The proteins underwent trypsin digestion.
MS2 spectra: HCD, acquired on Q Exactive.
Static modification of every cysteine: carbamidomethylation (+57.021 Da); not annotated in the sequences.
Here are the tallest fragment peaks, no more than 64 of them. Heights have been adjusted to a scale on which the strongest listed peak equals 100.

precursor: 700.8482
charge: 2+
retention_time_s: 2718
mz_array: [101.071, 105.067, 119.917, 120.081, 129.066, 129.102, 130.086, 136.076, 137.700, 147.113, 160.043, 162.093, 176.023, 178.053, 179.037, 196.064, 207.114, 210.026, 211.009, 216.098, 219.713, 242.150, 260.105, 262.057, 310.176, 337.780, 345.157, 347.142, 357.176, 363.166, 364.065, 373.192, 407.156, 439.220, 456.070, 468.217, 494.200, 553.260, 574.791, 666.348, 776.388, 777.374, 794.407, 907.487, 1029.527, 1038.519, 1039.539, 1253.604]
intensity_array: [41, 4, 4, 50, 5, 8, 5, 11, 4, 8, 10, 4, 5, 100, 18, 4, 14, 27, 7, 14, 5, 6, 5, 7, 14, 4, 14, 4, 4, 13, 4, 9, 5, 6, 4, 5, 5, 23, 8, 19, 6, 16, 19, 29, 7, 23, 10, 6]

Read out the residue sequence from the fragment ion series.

Precursor (2+) at m/z 700.8482: neutral mass 1399.682 Da.

y ions, from the C-terminus, starting at water plus a proton (19.018):
y1 147.113: +128.095 = K
y2 310.176: +163.063 = Y
y3 439.220: +129.044 = E
y4 553.260: +114.040 = N
y5 666.348: +113.088 = L/I
y6 794.407: +128.059 = Q
y7 907.487: +113.080 = L/I
y8 1038.519: +131.032 = M
y10 1253.604: +215.085 = possibly N + T, or Q + S
Remaining mass between the last y ion and MH+: 147.09 = F

b ions read from the N-terminal end; the starting point is a proton (1.007):
b 363.166: +362.159 = residues left unassigned
b 494.200: +131.034 = M

Putting the steps together: F{215.085}MLQLNEYK. This is not a full sequence. Read L as L or I.

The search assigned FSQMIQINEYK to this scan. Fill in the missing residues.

- SQ: calculated 215.091, observed 215.085
The whole peptide comes to 1399.681 Da, against 1399.682 measured.

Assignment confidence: very strong
Fragment ions: Q immonium at 101.071, F immonium at 120.081, y1-H2O at 129.102, y1-NH3 at 130.086, Y immonium at 136.076, y1 at 147.113, a2 at 207.114, SQ internal at 216.098, IQ internal at 242.150, QM internal at 260.105, y2 at 310.176, b3-H2O at 345.157, INE internal at 357.176, b3 at 363.166, QMI internal at 373.192, NEY internal at 407.156, y3 at 439.220, b4 at 494.200, y4 at 553.260, y9-H2O²⁺ at 574.791, y5 at 666.348, y6-H2O at 776.388, y6-NH3 at 777.374, y6 at 794.407, y7 at 907.487, y8 at 1038.519, y10 at 1253.604